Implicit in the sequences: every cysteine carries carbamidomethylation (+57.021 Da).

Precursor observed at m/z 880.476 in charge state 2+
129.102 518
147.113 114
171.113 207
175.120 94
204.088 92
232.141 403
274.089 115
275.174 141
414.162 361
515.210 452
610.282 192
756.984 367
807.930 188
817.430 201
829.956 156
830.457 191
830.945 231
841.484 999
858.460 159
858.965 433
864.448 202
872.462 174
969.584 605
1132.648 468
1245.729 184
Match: TPSNDLYKPLRAEGAK, 0.90
Chemical formula: C77H126N22O25 | Explained intensity: 63% | Protein match: Programmed cell death 6-interacting protein (Pdcd6ip, Q9WU78) | Protein positions: 479-494 | Species: Mus musculus | Order taken from the database: P2-D5, P9-E13, G14-A15
Assignments:
841.484 → y8
969.584 → y9
129.102 → y1-18
1132.648 → y10
515.210 → b5
414.162 → int. PSND
171.113 → a2
610.282 → b6-18
830.457 → y15^2+ iso1
1245.729 → y11
829.956 → y15^2+
275.174 → y3
147.113 → y1

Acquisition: Species: Mus musculus. Protease for the digest: trypsin. Instrument for these spectra: Q Exactive.